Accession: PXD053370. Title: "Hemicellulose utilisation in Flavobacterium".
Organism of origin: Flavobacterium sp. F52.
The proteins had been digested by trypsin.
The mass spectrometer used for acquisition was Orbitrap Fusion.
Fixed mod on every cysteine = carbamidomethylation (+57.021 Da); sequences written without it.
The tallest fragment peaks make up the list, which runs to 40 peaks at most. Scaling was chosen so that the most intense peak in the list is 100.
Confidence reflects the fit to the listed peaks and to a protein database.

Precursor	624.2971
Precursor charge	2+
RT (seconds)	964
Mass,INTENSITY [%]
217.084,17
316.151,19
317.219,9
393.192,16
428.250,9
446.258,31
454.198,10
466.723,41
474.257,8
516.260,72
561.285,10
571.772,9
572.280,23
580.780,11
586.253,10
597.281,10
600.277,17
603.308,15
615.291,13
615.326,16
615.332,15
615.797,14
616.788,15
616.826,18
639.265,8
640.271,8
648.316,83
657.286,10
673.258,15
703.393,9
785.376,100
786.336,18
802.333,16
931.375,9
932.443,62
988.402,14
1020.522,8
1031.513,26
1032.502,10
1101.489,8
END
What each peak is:
785.376	y_7
648.316	y_6
516.260	y_9 2+
932.443	y_8
466.723	y_8 2+
446.258	y_4
1031.513	y_9
572.280	a_5
316.151	b_3
217.084	b_2
600.277	b_5
393.192	y_7 2+
802.333	b_7
988.402	b_9
615.797	precursor-H2O 2+ isotope
615.291	precursor-H2O 2+
580.780	y_10 2+
561.285	y_5
571.772	y_10-H2O 2+
317.219	y_3
931.375	b_8
428.250	y_4-H2O
1101.489	b_10
Candidate: SEVFHSDEGLK
Estimated confidence: high
Runners-up: nothing close
PTMs: none | Chemical formula: C54H82N14O20 | Calculated mass: 1246.5830 Da | Precursor error: -2.7 ppm | Matched intensity: 75% | Cleavages seen: 10 of 10 | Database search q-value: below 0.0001 | Order taken from the database: none